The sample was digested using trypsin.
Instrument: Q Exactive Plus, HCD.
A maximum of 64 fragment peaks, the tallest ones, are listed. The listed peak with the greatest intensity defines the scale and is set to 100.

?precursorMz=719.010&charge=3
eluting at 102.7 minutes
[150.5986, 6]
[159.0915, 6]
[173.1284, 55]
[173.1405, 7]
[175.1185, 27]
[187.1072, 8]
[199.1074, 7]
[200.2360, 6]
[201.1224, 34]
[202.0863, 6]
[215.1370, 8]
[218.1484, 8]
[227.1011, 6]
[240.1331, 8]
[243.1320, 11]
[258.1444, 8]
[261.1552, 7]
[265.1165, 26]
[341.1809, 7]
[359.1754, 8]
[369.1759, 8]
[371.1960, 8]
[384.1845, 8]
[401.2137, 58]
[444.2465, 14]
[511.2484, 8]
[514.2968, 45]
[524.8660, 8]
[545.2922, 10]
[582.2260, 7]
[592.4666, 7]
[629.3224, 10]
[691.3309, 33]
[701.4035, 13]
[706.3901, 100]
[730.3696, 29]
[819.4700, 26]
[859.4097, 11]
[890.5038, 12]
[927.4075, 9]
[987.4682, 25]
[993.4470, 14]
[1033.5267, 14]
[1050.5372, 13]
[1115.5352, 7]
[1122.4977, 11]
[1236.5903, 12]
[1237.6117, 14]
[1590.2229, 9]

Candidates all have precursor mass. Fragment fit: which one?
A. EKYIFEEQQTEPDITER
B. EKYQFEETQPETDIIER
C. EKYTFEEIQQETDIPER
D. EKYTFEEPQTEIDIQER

C - EKYTFEEIQQETDIPER. Matched b and y ion counts: 5 for A, 2 for B, 10 for C and 3 for D.

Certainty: high
Fragment annotation:
175.12	y1
401.21	y3
514.30	y4
629.32	y5
730.37	y6
859.41	y7
987.47	y8
1115.54	y9
258.14	b2
927.41	b7
384.18	y3-NH3
240.13	b2-H2O